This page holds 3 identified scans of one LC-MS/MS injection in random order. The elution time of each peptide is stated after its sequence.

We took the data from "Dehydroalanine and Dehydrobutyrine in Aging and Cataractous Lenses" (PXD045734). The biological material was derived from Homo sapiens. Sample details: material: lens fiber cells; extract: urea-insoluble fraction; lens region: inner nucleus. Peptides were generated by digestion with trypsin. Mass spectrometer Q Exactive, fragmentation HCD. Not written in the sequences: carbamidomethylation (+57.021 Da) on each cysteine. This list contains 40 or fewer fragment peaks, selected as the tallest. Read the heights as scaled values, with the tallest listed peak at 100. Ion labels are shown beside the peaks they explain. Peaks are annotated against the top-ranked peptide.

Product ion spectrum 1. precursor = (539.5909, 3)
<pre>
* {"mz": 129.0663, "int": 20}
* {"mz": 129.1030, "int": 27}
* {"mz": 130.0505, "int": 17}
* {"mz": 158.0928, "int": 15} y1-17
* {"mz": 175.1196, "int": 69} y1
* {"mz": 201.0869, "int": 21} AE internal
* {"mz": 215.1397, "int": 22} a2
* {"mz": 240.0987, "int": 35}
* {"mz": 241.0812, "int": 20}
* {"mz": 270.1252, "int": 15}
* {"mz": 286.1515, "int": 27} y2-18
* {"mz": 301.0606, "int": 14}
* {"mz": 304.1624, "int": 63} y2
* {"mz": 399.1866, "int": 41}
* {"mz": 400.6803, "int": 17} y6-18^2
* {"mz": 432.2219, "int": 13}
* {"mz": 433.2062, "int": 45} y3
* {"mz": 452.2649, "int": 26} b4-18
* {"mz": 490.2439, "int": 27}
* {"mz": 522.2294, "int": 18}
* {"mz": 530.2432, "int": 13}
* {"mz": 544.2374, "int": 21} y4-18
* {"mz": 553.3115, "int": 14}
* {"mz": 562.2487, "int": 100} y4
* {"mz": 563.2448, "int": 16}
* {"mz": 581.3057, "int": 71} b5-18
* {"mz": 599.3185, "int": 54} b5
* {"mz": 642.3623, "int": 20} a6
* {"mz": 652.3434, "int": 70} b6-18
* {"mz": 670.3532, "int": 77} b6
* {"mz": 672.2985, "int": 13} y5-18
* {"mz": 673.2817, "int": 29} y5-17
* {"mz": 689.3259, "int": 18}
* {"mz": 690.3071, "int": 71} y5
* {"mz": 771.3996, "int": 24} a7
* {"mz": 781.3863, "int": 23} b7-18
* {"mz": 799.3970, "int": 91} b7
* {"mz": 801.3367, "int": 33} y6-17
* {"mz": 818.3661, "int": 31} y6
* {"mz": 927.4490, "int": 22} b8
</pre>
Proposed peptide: EIRAEAEQQQ[Deamidated]Q[Deamidated]ER, 0.98
RT (min): 22.5

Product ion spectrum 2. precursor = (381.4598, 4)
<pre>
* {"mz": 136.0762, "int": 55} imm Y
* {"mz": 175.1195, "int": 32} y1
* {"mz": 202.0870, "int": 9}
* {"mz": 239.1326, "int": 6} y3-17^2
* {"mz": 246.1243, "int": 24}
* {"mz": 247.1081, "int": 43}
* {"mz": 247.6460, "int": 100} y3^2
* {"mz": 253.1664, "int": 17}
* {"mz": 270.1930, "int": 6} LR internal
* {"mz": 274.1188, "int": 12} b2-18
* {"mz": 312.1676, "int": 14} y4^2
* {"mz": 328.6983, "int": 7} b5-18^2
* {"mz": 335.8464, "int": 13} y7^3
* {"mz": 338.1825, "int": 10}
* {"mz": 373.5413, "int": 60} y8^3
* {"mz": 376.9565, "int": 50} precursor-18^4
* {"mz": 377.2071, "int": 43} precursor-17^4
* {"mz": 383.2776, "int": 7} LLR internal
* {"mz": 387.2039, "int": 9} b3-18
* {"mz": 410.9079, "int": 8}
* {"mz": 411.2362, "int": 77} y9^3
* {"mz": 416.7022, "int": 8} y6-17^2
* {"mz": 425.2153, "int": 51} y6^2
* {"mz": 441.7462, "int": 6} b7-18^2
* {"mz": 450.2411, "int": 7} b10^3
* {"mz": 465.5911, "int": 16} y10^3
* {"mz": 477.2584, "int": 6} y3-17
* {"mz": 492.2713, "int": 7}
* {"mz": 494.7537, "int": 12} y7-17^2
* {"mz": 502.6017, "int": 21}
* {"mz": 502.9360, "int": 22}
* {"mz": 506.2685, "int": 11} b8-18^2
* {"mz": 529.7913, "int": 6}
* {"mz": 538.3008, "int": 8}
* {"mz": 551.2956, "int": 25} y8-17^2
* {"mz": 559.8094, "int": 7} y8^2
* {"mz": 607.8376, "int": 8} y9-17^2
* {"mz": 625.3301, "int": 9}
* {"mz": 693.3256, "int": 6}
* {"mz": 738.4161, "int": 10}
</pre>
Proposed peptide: QYLLRPQ[Deamidated]EYRR, 0.98
RT (min): 30.5

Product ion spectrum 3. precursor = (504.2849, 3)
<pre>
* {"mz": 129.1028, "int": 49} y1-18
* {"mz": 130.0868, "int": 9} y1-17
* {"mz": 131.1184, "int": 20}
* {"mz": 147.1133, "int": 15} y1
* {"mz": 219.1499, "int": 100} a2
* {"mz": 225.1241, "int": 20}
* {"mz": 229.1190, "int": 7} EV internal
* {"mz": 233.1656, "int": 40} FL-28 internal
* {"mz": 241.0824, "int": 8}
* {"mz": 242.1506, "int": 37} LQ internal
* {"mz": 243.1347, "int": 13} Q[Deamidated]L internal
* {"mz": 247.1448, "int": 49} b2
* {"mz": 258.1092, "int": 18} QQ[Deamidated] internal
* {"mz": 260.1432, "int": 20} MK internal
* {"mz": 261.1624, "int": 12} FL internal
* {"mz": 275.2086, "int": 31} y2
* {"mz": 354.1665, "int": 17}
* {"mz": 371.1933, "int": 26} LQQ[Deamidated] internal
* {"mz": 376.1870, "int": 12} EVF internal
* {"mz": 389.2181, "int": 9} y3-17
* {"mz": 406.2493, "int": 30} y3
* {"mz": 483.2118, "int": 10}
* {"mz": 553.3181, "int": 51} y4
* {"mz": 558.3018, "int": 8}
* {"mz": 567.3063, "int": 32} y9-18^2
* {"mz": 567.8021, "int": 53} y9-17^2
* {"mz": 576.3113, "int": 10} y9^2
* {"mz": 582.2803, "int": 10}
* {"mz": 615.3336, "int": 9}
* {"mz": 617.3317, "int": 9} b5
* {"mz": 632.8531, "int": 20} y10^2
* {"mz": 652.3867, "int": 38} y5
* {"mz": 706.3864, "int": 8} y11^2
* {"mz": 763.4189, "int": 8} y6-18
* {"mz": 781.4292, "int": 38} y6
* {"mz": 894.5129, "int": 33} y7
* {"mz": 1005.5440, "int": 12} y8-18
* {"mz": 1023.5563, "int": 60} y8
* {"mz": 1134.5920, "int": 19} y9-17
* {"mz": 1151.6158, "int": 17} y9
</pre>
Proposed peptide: VFLQQ[Deamidated]LEVFMKK, 0.98
RT (min): 51.5